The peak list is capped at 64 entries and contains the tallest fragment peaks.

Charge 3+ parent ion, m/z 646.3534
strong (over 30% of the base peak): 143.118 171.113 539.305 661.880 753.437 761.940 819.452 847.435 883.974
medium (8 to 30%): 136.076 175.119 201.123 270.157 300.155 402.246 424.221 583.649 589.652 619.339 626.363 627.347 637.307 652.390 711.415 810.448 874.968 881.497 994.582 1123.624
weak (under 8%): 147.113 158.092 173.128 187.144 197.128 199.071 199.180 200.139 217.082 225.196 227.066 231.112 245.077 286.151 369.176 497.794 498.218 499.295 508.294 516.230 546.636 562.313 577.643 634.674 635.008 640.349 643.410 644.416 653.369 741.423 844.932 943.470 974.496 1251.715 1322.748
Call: GLEDTVAKELQTLHNLR (99%)
Formula: C83H141N25O28
Monoisotopic mass: 1936.0378 Da
Intensity explained: 78%
Backbone bonds with an ion: 15 of 16
Protein's organism: Drosophila melanogaster
Order not fixed by the main ion series: N15-L16
Peak assignments:
175.119 y1
402.246 y3
539.305 y4
270.157 y4++
652.390 y5
753.437 y6
881.497 y7
994.582 y8
497.794 y8++
1123.624 y9
562.313 y9++
1251.715 y10
626.363 y10++
1322.748 y11
661.880 y11++
711.415 y12++
761.940 y13++
819.452 y14++
546.636 y14+++
883.974 y15++
589.652 y15+++
627.347 y16+++
171.113 b2
300.155 b3
516.230 b5
943.470 b9
158.092 y1-NH3
653.369 y11-NH3++
810.448 y14-H2O++
874.968 y15-H2O++
498.218 b5-H2O
143.118 a2
640.349 precursor-H2O+++
173.128 internal TV-CO
199.071 internal DT-H2O
200.139 internal AK
201.123 internal TV
217.082 internal DT
227.066 internal ED-H2O
245.077 internal ED

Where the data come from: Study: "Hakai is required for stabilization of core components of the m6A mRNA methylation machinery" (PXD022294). The sample was obtained from Drosophila melanogaster. The sample: strain: S2R+; material: cells; genotype: control knockdown (lacZ dsRNA). Proteolysis was carried out with trypsin. The mass spectrometer used was Q Exactive Plus, with HCD as the fragmentation method.